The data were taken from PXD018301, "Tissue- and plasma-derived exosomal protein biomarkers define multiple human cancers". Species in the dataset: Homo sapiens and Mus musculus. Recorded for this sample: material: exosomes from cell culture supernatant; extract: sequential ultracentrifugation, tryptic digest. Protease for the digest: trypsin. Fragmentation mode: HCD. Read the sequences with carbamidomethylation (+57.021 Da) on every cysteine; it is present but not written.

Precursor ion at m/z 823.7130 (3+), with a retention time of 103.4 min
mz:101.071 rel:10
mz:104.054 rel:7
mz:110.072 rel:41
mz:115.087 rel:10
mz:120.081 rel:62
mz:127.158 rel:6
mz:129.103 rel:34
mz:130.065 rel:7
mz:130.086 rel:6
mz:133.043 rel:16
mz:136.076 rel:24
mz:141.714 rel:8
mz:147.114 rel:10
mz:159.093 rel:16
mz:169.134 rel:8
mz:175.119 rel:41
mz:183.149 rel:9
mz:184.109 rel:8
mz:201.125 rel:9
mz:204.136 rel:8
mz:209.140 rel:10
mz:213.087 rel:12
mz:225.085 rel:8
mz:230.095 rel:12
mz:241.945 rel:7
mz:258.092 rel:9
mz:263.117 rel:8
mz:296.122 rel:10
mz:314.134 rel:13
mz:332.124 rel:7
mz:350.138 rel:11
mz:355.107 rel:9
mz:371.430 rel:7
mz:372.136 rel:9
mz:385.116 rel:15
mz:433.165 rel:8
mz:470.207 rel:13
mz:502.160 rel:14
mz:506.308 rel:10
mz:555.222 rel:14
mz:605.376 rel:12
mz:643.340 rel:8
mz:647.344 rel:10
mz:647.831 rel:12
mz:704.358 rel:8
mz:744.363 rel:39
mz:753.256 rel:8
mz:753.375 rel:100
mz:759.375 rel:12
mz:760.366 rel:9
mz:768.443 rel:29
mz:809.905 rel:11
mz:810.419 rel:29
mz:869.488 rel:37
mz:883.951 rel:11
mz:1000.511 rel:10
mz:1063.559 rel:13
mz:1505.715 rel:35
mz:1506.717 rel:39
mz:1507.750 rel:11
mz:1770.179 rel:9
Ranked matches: {"DPCEDSFLPDTEGHTYVAFIR": "likely, 80%", "NPCEDSFLPDTEGHTYVAFIR isolated at M+1": "unlikely, 10%"}
Matched peaks for the leading candidate:
175.119 y1
506.308 y4
605.376 y5
768.443 y6
869.488 y7
1063.559 y9
647.344 y11^2
1505.715 y13
753.375 y13^2
809.905 y14^2
213.087 b2
502.160 b4
744.363 y13-H2O^2
355.107 b3-H2O
230.095 int. PC-CO
258.092 int. PC
296.122 int. PDT-H2O
314.134 int. PDT
332.124 int. DSF-H2O
350.138 int. DSF
110.072 immonium H
120.081 immonium F
133.043 immonium C(cam)
136.076 immonium Y
1506.717 y13 13C